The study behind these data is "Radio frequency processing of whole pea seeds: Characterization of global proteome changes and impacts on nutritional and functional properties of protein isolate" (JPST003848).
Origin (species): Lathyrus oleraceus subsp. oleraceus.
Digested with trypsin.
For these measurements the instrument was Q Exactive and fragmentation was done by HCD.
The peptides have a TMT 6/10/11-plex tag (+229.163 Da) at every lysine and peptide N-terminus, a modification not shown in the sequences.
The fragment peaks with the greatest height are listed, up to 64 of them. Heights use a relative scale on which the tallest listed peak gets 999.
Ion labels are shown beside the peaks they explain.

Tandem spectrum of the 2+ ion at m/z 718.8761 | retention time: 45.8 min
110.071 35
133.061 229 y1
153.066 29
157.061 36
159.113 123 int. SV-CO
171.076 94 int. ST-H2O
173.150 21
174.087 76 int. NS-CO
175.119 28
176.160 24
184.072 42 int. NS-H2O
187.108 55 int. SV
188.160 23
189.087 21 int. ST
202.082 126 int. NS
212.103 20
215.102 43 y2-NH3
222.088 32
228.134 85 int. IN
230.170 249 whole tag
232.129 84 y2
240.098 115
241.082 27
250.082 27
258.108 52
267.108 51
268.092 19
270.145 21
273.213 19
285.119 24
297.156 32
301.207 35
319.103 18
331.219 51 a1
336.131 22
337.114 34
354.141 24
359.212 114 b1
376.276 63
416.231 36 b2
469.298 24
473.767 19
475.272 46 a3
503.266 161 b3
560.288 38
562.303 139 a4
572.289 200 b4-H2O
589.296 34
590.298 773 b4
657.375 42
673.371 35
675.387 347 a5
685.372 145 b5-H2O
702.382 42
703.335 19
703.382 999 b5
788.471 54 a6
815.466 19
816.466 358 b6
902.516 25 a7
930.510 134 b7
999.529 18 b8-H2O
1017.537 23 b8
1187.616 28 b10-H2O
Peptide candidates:
1. EGSSIINSTSVN	0.99
Precursor mass error: +1.3 ppm | Bonds covered: 10 of 11 | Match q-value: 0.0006 | Source protein: NADPH-dependent aldehyde reductase 1 (KIW84_040221, A0A9D4X4R2) | Residues: 175-186 | Measured neutral mass: 1435.738 Da | Termini: one end was not made by the enzyme